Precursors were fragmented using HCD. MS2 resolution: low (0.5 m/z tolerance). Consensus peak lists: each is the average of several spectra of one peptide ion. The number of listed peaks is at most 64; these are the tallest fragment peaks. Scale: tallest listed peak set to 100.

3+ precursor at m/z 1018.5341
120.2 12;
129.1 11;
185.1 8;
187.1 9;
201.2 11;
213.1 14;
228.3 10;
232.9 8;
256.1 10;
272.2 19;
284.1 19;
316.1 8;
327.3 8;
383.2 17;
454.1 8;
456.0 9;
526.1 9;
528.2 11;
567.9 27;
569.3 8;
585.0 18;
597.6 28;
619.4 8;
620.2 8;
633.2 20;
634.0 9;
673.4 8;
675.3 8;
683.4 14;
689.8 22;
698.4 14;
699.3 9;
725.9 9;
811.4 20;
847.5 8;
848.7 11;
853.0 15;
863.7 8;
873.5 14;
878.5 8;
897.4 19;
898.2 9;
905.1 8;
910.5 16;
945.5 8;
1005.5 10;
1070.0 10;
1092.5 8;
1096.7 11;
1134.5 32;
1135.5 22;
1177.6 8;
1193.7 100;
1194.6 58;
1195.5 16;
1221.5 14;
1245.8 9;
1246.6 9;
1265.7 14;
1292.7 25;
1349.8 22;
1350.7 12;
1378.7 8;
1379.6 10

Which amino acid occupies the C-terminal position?
Arginine [R].

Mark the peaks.
y4 at 528.2, y6 +LG at 698.4, y7 +I at 811.4, y8 +V at 910.5, y8(2+) at 456.0, y9 +W at 1096.7, y10 +P at 1193.7, y11 +V at 1292.7, y12 +G at 1349.8, y23(2+) at 1246.6, b7 at 619.4, b9 +EV at 847.5, b11 +SA at 1005.5, b12 +E at 1134.5, b12(2+) at 567.9, b13 +M at 1265.7, b14 +L at 1378.7, b14(2+) at 689.8, b17(2+) +VNL at 853.0, immonium F at 120.2, b12 M+1 at 1135.5, y10 M+1 at 1194.6, y12 M+1 at 1350.7

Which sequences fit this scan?
KGGAFTGEVSAEMLVNLGVPWVILGHSER (confidence 0.99)

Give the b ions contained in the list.
b7, b9, b11, b12, b13, b14 and b17.

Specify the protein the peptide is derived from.
Triosephosphate isomerase, cytosolic (P12863), residues 71 to 99.

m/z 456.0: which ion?
Identity of m/z 456.0: y8(2+) - the last 8 residues (VILGHSER), charge 2+.

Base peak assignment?
That peak, m/z 1193.7, is y10: the last 10 residues (PWVILGHSER), charge 1+.